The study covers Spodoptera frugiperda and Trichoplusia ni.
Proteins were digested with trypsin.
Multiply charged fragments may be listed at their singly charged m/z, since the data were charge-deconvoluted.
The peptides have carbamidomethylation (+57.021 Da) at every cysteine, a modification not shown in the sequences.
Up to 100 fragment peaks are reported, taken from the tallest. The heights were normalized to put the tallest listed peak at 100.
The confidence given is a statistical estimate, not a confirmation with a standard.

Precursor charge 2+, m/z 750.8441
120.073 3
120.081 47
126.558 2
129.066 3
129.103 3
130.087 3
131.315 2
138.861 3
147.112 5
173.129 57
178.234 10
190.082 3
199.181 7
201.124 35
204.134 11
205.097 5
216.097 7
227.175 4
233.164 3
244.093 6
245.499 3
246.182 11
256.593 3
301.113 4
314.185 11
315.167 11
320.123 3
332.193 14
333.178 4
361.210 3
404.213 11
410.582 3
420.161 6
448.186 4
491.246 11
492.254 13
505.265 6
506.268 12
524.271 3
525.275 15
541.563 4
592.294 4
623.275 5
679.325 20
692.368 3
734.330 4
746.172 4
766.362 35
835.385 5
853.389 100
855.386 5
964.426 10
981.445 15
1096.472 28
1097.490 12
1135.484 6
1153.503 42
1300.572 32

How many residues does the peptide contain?
Number of residues: 15.

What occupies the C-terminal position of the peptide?
Lysine, K.

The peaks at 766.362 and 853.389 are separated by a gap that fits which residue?
A residue mass of 87.032, that of serine (S), matches the observed gap of 87.027.

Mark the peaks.
147.112 (y1); 333.178 (y3); 404.213 (y4); 491.246 (y5); 592.294 (y6); 679.325 (y7); 766.362 (y8); 853.389 (y9); 981.445 (y10); 1096.472 (y11); 1153.503 (y12); 1300.572 (y13); 201.124 (b2); 1097.490 (b11); 129.103 (y1-H2O); 130.087 (y1-NH3); 315.167 (y3-H2O); 835.385 (y9-H2O); 964.426 (y10-NH3); 1135.484 (y12-H2O); 173.129 (a2); 129.066 (int(AG)); 205.097 (int(FG)); 216.097 (int(QS)); 244.093 (int(N(+0.98)Q)); 301.113 (int(GN(+0.98)Q)); 320.123 (int(FGN(+0.98))); 448.186 (int(FGN(+0.98)Q)); 120.081 (imm. F)

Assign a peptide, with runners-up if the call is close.
1. SLFGN(+0.98)QSSSTSAGEK | very high, 98%

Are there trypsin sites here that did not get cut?
Missed cleavages: none.